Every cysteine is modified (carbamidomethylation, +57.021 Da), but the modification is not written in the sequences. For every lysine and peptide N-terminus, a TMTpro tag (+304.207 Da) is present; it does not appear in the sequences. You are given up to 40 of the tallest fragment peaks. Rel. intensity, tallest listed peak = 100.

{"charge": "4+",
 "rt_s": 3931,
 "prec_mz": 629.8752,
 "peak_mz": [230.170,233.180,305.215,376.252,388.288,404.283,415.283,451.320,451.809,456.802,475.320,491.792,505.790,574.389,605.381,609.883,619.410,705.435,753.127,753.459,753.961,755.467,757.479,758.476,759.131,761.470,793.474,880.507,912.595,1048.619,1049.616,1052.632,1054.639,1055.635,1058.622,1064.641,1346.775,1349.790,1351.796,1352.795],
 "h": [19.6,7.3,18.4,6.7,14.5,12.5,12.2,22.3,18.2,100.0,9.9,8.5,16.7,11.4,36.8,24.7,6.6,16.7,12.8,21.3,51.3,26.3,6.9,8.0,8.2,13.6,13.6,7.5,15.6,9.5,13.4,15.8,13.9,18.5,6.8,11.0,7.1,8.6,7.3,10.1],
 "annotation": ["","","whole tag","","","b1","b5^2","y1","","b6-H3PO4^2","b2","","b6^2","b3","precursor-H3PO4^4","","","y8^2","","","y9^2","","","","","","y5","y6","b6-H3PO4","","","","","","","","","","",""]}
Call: VAVVRT(+79.97)PPKSPSSAK (prob. 99%)
Theoretical neutral mass: 2515.4709 Da
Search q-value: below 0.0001
From protein: Microtubule-associated protein tau (MAPT, P10636)
Order taken from the database: V4-R5, P8-K9, P11-A14

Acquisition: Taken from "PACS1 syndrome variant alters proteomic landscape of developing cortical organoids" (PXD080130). organism=Homo sapiens. Recorded for this sample: material: cortical organoids. Enzyme: trypsin. The fragmentation method was HCD, and the measurements were made on Orbitrap Fusion Lumos.